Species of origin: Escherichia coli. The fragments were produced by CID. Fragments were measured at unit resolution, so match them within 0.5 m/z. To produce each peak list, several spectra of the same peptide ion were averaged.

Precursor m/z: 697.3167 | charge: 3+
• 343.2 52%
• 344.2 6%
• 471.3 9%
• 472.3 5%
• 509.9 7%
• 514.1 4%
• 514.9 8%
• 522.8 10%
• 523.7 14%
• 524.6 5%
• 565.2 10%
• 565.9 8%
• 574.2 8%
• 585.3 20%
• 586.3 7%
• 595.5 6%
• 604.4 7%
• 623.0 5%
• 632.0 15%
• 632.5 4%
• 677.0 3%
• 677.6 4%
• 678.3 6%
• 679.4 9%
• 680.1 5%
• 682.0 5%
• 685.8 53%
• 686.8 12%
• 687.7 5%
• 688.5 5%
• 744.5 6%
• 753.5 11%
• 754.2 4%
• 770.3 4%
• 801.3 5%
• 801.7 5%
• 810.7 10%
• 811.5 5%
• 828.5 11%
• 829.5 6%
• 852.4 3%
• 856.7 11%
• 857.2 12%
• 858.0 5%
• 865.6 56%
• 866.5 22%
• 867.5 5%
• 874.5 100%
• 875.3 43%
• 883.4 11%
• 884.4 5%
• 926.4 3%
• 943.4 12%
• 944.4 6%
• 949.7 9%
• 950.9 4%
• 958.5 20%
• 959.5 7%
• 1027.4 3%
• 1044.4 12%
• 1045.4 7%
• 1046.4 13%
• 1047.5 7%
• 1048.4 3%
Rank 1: GGIGHTSC(cam)LYTDQDNQPAR (confident, 99%)
PTMs: carbamidomethylation on C8
Elemental formula: C85H132N28O32S
Organism: Escherichia coli
Peak identities:
• 343.2 52% y3
• 344.2 6% n/a
• 471.3 9% y4
• 472.3 5% n/a
• 509.9 7% n/a
• 514.1 4% n/a
• 514.9 8% n/a
• 522.8 10% y9²⁺
• 523.7 14% b10²⁺
• 524.6 5% n/a
• 565.2 10% b11-H2O²⁺
• 565.9 8% n/a
• 574.2 8% b11²⁺
• 585.3 20% y5
• 586.3 7% y5 isotope
• 595.5 6% n/a
• 604.4 7% y10²⁺
• 623.0 5% n/a
• 632.0 15% b12²⁺
• 632.5 4% n/a
• 677.0 3% n/a
• 677.6 4% n/a
• 678.3 6% n/a
• 679.4 9% n/a
• 680.1 5% n/a
• 682.0 5% n/a
• 685.8 53% n/a
• 686.8 12% n/a
• 687.7 5% n/a
• 688.5 5% n/a
• 744.5 6% n/a
• 753.5 11% b14²⁺
• 754.2 4% n/a
• 770.3 4% b8
• 801.3 5% n/a
• 801.7 5% n/a
• 810.7 10% b15²⁺
• 811.5 5% n/a
• 828.5 11% y7
• 829.5 6% y7 isotope
• 852.4 3% n/a
• 856.7 11% n/a
• 857.2 12% n/a
• 858.0 5% n/a
• 865.6 56% b16-H2O²⁺
• 866.5 22% n/a
• 867.5 5% n/a
• 874.5 100% b16²⁺
• 875.3 43% n/a
• 883.4 11% b9
• 884.4 5% b9 isotope
• 926.4 3% y8-NH3
• 943.4 12% y8
• 944.4 6% y8 isotope
• 949.7 9% n/a
• 950.9 4% n/a
• 958.5 20% b18²⁺
• 959.5 7% n/a
• 1027.4 3% n/a
• 1044.4 12% y9
• 1045.4 7% y9 isotope
• 1046.4 13% b10
• 1047.5 7% b10 isotope
• 1048.4 3% n/a